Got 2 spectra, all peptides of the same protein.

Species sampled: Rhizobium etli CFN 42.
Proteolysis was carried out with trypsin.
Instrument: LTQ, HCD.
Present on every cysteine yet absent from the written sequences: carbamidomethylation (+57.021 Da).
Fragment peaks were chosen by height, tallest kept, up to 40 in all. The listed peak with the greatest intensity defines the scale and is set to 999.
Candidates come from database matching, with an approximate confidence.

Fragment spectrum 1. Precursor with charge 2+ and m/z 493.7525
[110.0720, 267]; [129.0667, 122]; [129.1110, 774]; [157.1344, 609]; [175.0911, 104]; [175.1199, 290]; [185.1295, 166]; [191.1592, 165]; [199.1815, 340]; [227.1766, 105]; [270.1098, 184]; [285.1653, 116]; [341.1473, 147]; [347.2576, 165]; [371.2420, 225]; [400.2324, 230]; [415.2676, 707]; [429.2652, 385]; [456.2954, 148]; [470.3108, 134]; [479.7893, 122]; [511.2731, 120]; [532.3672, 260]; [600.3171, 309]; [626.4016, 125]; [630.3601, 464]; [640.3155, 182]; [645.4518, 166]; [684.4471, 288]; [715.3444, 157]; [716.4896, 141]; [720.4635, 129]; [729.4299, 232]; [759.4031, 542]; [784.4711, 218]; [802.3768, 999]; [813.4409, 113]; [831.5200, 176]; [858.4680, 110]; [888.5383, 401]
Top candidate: ALSDYYVR [secure]
Peak labels:
mz,ion
175.1199,y1
600.3171,y4
715.3444,y5
802.3768,y6
185.1295,b2
157.1344,a2

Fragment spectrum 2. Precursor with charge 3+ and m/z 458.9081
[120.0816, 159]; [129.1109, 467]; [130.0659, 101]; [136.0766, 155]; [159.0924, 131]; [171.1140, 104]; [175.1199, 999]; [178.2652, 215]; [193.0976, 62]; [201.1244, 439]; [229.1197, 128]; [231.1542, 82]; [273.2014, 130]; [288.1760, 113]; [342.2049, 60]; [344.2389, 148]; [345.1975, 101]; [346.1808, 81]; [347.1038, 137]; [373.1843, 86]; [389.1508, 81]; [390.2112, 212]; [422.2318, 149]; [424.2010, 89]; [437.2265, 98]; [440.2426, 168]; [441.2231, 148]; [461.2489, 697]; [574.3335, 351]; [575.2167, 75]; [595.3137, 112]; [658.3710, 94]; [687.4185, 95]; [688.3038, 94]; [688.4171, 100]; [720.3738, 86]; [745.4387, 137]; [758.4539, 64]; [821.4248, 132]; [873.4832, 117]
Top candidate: DILCDALIATNR [secure]
Peak labels:
mz,ion
175.1199,y1
390.2112,y3
461.2489,y4
574.3335,y5
687.4185,y6
758.4539,y7
873.4832,y8
229.1197,b2
342.2049,b3
688.3038,b6
373.1843,y3-NH3
201.1244,a2
347.1038,internal CDA
389.1508,internal LCD

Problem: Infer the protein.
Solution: Aminotransferase (aspB1, Q2KCQ0).

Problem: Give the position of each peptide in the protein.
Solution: ALSDYYVR (75-82), DILCDALIATNR (301-312).

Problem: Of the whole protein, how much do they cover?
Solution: Coverage by residue: 20 of 388 (5%).